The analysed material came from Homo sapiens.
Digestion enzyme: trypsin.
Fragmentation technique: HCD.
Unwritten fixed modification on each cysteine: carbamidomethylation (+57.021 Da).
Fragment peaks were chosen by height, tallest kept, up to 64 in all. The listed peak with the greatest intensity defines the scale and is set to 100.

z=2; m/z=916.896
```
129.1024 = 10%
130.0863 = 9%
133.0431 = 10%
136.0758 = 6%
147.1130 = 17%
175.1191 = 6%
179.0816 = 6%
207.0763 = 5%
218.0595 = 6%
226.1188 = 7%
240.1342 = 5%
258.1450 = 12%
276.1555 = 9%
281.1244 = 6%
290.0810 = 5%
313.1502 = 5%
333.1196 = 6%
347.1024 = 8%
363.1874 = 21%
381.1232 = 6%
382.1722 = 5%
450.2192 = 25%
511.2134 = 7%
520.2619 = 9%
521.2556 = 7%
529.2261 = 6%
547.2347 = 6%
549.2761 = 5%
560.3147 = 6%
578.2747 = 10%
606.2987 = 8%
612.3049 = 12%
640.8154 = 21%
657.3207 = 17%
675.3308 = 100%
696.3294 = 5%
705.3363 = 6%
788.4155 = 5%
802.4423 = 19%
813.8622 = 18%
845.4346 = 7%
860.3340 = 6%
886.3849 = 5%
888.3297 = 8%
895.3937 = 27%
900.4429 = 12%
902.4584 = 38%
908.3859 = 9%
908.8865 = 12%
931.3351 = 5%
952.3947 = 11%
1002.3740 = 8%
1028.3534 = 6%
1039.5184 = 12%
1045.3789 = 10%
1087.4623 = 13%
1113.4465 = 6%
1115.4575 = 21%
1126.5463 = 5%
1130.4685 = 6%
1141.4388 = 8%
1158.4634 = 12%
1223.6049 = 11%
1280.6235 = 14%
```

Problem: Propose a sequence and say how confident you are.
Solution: (+43.01)-YGCEGPSHGGLPGASSEK
Conf.: 0.99

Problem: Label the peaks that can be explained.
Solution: 129.1024 (y1-H2O), 130.0863 (y1-NH3), 133.0431 (imm(C(cam))), 136.0758 (imm(Y)), 147.1130 (y1), 179.0816 (a1), 207.0763 (b1), 218.0595 (int. GC), 226.1188 (int. PGA), 258.1450 (y2-H2O), 276.1555 (y2), 290.0810 (int. CE), 313.1502 (int. PGAS), 347.1024 (int. GCE), 363.1874 (y3), 450.2192 (y4), 520.2619 (y11++), 521.2556 (y5), 529.2261 (int. PGASSE), 549.2761 (int. PSHGGL), 578.2747 (y6), 612.3049 (y13++), 640.8154 (y14++), 657.3207 (y7-H2O), 675.3308 (y7), 696.3294 (y15-H2O++), 705.3363 (y15++), 788.4155 (y8), 813.8622 (y17++), 845.4346 (y9), 902.4584 (y10), 908.3859 (p-NH3++), 908.8865 (p-NH3++ isotope), 931.3351 (b8), 1039.5184 (y11), 1045.3789 (b10), 1126.5463 (y12), 1130.4685 (a11), 1158.4634 (b11), 1223.6049 (y13), 1280.6235 (y14)

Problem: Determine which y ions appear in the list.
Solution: y1, y2, y3, y4, y5, y6, y7, y8, y9, y10, y11, y12, y13, y14, y15 and y17.

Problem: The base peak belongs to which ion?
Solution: m/z 675.3308 is y7: the last 7 residues (PGASSEK), charge 1+.

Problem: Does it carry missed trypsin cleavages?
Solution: No.